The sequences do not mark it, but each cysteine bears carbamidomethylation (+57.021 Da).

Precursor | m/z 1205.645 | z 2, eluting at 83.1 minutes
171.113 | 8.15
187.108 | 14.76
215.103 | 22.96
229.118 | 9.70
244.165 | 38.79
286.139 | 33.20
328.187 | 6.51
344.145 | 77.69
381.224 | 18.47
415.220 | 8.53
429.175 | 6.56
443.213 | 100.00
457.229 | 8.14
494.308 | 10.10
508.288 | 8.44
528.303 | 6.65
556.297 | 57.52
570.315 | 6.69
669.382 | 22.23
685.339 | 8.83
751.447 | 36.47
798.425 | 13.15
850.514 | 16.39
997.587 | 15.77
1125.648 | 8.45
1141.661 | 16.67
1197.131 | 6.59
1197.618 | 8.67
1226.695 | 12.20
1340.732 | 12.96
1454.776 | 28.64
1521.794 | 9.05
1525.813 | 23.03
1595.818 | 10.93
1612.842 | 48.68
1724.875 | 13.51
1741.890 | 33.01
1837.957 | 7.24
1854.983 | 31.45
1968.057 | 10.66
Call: DVEVILESANNTQFVGSILHPK
Assignment confidence: 90%
Modified residues: none; Formula: C107H172N28O35; Calculated monoisotopic mass: 2409.2540 Da; Explained intensity: 86%; Cleavages seen: 17 of 21; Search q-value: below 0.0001; Residues the ladder does not order: D1-V2, G16-I18, P21-K22
Assignments:
244.17: y2
381.22: y3
494.31: y4
751.45: y7
850.51: y8
997.59: y9
1125.65: y10
1226.70: y11
1340.73: y12
1454.78: y13
1525.81: y14
1612.84: y15
1741.89: y16
1854.98: y17
1968.06: y18
215.10: b2
344.15: b3
443.21: b4
556.30: b5
669.38: b6
798.43: b7
1595.82: y15-NH3
1724.88: y16-NH3
1837.96: y17-NH3
187.11: a2
415.22: a4
528.30: a5
1197.13: precursor-NH3^2
229.12: internal VE
328.19: internal VEV

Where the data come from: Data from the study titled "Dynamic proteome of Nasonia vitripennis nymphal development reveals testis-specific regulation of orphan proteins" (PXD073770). The sample was sourced from Nasonia vitripennis. Proteomic profiling of heads, legs and testes of Nasonia vitripennis males across four successive pupal stages (white, red-eyed white, bicolor, black nymph), with a focus on testis differentiation. Each tissue and stage was sampled as three independent pools of 64 wasps. The digest was prepared with trypsin. The mass spectrometer was Q Exactive HF.